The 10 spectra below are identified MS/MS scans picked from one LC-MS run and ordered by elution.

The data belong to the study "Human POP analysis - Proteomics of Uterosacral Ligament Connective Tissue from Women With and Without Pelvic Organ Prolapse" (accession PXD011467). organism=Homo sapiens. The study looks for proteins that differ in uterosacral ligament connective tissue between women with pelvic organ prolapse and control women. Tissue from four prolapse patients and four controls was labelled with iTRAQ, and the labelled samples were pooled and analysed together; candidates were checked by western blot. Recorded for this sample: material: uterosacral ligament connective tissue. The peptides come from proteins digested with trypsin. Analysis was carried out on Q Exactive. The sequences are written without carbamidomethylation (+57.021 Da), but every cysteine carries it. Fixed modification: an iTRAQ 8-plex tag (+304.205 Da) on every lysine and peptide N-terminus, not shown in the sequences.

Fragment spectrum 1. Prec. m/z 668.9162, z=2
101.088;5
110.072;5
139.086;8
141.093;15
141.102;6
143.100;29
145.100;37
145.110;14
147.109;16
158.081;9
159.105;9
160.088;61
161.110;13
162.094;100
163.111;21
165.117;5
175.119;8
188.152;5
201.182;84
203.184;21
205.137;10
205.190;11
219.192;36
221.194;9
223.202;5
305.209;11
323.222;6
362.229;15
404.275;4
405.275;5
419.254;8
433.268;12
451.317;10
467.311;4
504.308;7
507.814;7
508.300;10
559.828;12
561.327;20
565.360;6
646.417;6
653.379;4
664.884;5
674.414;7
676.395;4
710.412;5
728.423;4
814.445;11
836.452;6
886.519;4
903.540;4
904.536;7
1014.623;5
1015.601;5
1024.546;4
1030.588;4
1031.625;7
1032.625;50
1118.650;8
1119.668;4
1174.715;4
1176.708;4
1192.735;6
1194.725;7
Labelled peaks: 451.32: y1; 565.36: y3; 903.54: y7; 362.23: b1; 433.27: b2; 504.31: b3; 561.33: b4; 674.41: b5; 886.52: y7-NH3; 405.28: a2; 646.42: a5; 305.21: cleaved tag; 904.54: y7+i
Assignment: GAAGIPGGK via the M+1 peak
Est. probability: 0.85
Other contenders: n/a

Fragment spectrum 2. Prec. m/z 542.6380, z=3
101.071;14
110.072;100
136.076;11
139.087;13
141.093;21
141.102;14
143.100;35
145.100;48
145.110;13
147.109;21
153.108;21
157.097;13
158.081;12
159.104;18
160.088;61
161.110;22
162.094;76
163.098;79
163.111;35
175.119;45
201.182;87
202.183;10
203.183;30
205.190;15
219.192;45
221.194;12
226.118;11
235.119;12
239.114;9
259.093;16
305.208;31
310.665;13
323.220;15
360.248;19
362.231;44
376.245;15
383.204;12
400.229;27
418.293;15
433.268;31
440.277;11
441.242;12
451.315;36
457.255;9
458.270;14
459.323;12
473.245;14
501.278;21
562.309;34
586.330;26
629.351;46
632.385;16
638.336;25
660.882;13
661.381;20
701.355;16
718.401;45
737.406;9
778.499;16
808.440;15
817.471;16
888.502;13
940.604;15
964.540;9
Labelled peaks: 175.12: y1; 400.23: y3; 501.28: y4; 638.34: y5; 737.41: y6; 808.44: y7; 964.54: y9; 433.27: b1; 562.31: b2; 661.38: b3; 718.40: b4; 817.47: b5; 888.50: b6; 383.20: y3-NH3; 310.67: y5-H2O^2; 101.07: imm. Q; 110.07: imm. H
Assignment: QEVGVAVHTPQR via the M+1 peak
Est. probability: 0.99
Other contenders: n/a

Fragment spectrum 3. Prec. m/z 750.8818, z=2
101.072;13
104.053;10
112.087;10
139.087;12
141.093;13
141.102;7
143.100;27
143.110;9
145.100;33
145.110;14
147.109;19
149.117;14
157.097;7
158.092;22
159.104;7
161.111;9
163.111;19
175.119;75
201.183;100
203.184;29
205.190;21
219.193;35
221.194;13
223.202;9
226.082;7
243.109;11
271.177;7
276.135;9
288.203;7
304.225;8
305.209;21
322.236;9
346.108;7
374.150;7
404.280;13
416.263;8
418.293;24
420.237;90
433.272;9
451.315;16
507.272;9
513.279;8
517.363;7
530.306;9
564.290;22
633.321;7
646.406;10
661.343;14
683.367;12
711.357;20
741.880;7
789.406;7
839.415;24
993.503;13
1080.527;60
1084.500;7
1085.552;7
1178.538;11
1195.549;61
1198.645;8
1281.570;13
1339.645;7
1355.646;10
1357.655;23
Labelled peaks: 175.12: y1; 288.20: y2; 416.26: y3; 530.31: y4; 661.34: y5; 789.41: y6; 993.50: y8; 1080.53: y9; 420.24: b1; 507.27: b2; 564.29: b3; 711.36: b4; 839.42: b5; 1084.50: b7; 158.09: y1-NH3; 271.18: y2-NH3; 513.28: y4-NH3; 1195.55: b8-NH3; 683.37: a4; 741.88: precursor-NH3^2; 243.11: internal NQ; 276.14: internal FQ; 374.15: internal QMN; 101.07: imm. Q; 104.05: imm. M; 112.09: imm. R-NH3
Assignment: DSGFQMNQLR via the M+1 peak
Est. probability: 0.99
Other contenders: n/a

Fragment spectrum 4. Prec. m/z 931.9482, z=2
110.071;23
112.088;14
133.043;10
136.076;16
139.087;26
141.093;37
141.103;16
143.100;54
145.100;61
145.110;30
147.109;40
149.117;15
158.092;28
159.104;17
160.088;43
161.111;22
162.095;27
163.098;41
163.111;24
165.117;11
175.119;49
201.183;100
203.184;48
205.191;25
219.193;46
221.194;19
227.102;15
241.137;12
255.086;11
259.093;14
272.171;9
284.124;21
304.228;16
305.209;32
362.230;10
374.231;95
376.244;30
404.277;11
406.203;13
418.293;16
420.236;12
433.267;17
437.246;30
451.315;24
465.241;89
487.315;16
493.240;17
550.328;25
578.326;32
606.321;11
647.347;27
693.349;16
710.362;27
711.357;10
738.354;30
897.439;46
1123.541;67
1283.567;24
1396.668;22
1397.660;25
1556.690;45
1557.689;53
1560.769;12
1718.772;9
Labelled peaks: 175.12: y1; 406.20: y4; 493.24: y5; 606.32: y6; 693.35: y7; 897.44: y9; 1123.54: y11; 1283.57: y12; 1396.67: y13; 465.24: b1; 578.33: b2; 738.35: b3; 158.09: y1-NH3; 437.25: a1; 550.33: a2; 710.36: a3; 284.12: internal PEG; 112.09: imm. R-NH3; 133.04: imm. C(cam); 1397.66: y13+i
Assignment: CLCPEGFSLSSSGR via the M+2 peak
Est. probability: 0.99
Other contenders: n/a

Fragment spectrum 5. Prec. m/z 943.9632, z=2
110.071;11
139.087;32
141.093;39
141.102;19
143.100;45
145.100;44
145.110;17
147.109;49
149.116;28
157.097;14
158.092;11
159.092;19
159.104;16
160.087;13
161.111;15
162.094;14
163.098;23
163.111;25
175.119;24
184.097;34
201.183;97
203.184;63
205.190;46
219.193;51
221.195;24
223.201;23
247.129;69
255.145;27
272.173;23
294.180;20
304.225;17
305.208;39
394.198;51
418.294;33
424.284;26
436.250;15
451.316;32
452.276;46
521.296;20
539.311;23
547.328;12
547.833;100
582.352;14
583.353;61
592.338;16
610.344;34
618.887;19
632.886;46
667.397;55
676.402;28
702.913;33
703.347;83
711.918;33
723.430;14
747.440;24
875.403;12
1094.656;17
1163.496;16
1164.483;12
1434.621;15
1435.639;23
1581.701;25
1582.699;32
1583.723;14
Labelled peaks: 175.12: y1; 272.17: y2; 703.35: y6; 875.40: y8; 1163.50: y10; 1434.62: y13; 452.28: b1; 539.31: b2; 610.34: b3; 723.43: b4; 158.09: y1-NH3; 255.15: y2-NH3; 521.30: b2-H2O; 592.34: b3-H2O; 424.28: a1; 582.35: a3; 159.09: imm. W; 583.35: a3+i
Assignment: FSAICQGDGTWSPR via the M+1 peak
Est. probability: 0.99
Other contenders: n/a

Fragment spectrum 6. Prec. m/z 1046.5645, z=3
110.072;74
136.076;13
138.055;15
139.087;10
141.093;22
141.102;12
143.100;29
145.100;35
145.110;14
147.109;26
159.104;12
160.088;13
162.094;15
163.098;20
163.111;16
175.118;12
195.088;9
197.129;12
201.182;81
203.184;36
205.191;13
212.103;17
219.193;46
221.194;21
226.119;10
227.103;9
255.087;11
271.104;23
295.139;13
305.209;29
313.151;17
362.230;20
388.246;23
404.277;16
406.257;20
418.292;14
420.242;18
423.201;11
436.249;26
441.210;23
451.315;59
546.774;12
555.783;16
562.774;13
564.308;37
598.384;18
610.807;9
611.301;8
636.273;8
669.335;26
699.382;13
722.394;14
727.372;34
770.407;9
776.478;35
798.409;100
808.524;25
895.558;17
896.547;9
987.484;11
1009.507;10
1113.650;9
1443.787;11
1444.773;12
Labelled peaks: 451.32: y1; 598.38: y2; 808.52: y4; 895.56: y5; 1443.79: y10; 722.39: y10^2; 436.25: b1; 564.31: b2; 727.37: b3; 798.41: b4; 1009.51: b6; 699.38: a3; 295.14: internal PNT-H2O; 313.15: internal PNT; 441.21: internal PNTQ; 636.27: internal PQGHES; 110.07: imm. H; 136.08: imm. Y; 305.21: cleaved tag
Assignment: MQYAPNTQVEILPQGHESPIFK via the M+2 peak
Est. probability: 0.90
Other contenders: n/a

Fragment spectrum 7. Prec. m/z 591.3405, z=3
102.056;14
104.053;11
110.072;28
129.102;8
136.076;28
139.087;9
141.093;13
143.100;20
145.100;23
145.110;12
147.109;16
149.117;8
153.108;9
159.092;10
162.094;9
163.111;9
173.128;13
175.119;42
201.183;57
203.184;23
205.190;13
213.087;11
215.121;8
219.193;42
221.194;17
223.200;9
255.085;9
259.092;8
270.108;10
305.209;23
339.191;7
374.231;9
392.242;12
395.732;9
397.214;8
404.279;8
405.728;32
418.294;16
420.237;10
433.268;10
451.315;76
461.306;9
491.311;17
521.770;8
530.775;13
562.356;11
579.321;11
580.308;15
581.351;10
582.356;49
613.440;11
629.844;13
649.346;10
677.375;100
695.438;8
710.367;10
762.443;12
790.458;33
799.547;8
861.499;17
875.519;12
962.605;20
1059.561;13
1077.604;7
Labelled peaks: 451.32: y1; 582.36: y2; 695.44: y3; 392.24: b1; 491.31: b2; 562.36: b3; 677.38: b4; 790.46: b5; 861.50: b6; 1059.56: b8-H2O; 102.06: imm. E; 104.05: imm. M; 305.21: cleaved tag
Assignment: SVADLAESIMK
Est. probability: 0.99
Other contenders: n/a

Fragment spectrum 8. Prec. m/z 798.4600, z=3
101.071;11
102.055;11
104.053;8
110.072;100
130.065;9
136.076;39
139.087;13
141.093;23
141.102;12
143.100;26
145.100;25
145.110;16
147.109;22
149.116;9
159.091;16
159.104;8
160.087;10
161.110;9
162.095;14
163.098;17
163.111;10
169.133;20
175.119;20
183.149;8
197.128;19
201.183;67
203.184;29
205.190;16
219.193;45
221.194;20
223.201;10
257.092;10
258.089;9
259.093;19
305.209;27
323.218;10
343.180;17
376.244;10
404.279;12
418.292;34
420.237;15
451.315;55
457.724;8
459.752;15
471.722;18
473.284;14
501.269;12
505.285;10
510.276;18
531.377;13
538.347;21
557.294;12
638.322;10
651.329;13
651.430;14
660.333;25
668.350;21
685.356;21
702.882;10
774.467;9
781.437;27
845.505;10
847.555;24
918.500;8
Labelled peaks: 451.32: y1; 538.35: y2; 651.43: y3; 847.56: y5; 376.24: b1; 505.29: b2; 668.35: b3; 781.44: b4; 918.50: b5; 459.75: b5^2; 510.28: b6^2; 660.33: b9^2; 501.27: b6-H2O^2; 651.33: b9-H2O^2; 102.06: imm. E; 110.07: imm. H; 136.08: imm. Y; 159.09: imm. W; 305.21: cleaved tag
Assignment: AEYLHTWGGLLPVISK via the M+1 peak
Est. probability: 0.99
Other contenders: n/a

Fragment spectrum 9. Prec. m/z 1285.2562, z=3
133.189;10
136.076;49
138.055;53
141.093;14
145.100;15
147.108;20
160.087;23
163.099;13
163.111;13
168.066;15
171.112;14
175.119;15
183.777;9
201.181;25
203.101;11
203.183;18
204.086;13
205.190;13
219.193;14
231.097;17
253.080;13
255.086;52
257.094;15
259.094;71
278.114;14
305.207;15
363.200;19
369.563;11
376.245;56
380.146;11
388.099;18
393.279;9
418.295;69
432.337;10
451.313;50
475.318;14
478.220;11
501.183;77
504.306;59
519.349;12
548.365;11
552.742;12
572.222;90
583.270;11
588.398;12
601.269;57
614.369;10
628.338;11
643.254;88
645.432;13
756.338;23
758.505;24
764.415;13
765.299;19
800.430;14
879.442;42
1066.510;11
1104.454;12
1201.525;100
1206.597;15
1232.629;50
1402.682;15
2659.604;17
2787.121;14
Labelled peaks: 175.12: y1; 363.20: y3; 478.22: y4; 765.30: y7; 552.74: y10^2; 1201.53: y11; 601.27: y11^2; 418.30: b1; 475.32: b2; 588.40: b3; 645.43: b4; 758.51: b5; 1232.63: b9
Assignment: LGLGIDEDDPTADDTSAAVTEEMPPLEGDDDTSR via the M+2 peak
Est. probability: 0.90
Other contenders: n/a

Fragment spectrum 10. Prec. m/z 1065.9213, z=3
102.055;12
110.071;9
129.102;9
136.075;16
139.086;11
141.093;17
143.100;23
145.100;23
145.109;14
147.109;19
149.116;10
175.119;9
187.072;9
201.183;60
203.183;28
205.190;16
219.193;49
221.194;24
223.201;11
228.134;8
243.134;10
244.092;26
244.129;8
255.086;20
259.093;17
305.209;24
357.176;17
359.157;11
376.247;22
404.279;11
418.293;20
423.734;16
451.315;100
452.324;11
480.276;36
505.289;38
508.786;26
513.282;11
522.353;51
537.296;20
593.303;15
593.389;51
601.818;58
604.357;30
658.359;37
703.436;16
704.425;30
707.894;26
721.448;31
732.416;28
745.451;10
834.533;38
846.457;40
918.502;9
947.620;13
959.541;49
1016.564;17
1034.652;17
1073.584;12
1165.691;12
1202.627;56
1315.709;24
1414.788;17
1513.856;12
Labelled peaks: 451.32: y1; 522.35: y2; 593.39: y3; 721.45: y4; 834.53: y5; 947.62: y6; 1034.65: y7; 1165.69: y8; 376.25: b1; 505.29: b2; 604.36: b3; 732.42: b4; 846.46: b5; 959.54: b6; 1016.56: b7; 1073.58: b8; 1202.63: b9; 1315.71: b10; 1414.79: b11; 1513.86: b12; 703.44: y4-H2O; 704.43: y4-NH3; 187.07: internal GE; 228.13: internal VQ; 243.13: internal EL; 244.09: internal GGE; 244.13: internal VSG; 357.18: internal EVQ; 359.16: internal SGVD; 102.06: imm. E; 305.21: cleaved tag
Assignment: AEVQNLGGELVVSGVDSAMSLIQAAK via the M+1 peak
Est. probability: 0.99
Other contenders: n/a